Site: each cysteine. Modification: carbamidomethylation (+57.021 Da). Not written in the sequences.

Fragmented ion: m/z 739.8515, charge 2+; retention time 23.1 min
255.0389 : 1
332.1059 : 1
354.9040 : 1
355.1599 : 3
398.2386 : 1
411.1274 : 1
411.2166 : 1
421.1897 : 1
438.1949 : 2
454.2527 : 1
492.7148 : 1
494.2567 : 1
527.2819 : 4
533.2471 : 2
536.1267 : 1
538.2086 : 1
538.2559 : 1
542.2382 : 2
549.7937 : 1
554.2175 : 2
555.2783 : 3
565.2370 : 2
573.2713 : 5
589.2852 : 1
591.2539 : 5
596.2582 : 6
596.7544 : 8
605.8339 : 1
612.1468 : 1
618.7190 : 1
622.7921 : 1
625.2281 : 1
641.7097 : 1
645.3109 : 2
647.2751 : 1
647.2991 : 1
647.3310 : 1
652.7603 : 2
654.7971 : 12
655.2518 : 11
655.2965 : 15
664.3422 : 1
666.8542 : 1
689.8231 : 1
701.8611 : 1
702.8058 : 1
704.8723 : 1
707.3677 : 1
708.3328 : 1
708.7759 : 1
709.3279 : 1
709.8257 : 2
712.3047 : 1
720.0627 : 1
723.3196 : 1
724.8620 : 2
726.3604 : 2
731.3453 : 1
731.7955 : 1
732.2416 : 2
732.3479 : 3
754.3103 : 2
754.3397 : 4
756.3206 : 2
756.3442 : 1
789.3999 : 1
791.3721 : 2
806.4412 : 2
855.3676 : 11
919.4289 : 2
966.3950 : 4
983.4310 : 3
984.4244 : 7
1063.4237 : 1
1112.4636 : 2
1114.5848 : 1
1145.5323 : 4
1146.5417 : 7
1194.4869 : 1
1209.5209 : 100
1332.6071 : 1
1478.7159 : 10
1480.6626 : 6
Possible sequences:
  AVVPEQTVSM[+15.9949]NCK | 99%
Modified residues: oxidation on M10
Molecular formula: C60H103N17O22S2
Calculated mass: 1477.6905 Da
Matched intensity: 62%
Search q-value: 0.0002
Labelled peaks:
- 421.1897: y3
- 655.2518: y5
- 754.3103: y6
- 855.3676: y7
- 983.4310: y8
- 1112.4636: y9
- 1209.5209: y10
- 654.7971: y11^2
- 1332.6071: b12
- 591.2539: y5-CH4SO
- 791.3721: y7-CH4SO
- 919.4289: y8-CH4SO
- 966.3950: y8-NH3
- 596.2582: y10-H2O^2
- 596.7544: y10-NH3^2
- 707.3677: b7-H2O
- 806.4412: b8-H2O
- 731.3453: prec-NH3^2
- 355.1599: internal-PEQ
- 555.2783: internal-PEQTV
- 655.2965: y11^2+i

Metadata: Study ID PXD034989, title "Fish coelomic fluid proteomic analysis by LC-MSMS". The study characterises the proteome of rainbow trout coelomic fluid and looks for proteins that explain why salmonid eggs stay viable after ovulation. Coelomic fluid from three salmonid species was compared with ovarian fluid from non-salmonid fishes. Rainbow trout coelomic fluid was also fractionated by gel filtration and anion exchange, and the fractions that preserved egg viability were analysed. Protease: trypsin. Which instrument? timsTOF Pro.